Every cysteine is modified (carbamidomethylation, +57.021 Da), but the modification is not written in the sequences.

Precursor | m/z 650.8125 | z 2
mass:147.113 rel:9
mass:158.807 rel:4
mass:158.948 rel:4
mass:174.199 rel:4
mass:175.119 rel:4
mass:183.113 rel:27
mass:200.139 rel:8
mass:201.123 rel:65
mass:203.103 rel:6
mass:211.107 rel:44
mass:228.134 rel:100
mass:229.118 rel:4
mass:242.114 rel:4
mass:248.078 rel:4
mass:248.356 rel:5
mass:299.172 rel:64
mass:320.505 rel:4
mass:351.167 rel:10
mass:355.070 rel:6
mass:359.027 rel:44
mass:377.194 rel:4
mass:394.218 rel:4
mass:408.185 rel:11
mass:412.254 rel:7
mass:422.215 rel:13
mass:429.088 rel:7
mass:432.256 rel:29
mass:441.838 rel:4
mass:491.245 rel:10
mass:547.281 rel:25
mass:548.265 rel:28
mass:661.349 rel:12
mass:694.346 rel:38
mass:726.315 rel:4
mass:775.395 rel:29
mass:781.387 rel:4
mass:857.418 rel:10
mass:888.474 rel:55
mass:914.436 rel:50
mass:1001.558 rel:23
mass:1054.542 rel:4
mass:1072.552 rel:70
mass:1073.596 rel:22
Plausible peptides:
- EVGTGYFDAVSR [0.99]
Mods: none
Calculated mass: 1299.6095 Da
Intensity explained: 30%
Backbone bonds with an ion: 7 of 11
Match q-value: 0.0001
Assigned peaks: 175.119 y1 +R | 432.256 y4 +AVS | 547.281 y5 +D | 694.346 y6 +F | 857.418 y7 +Y | 914.436 y8 +G | 229.118 b2 +EV | 211.107 b2-H2O | 201.123 a2

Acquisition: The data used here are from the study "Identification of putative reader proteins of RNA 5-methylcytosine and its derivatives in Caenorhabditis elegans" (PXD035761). The sample originates from Caenorhabditis elegans. The sample: material: whole worm lysate, RNA bait pulldown; time: gravid adult; medium: NGM plates with E. coli HB101. Digested with trypsin. The data come from Q Exactive. Fragments with a clear isotope pattern were recalculated as singly charged ions.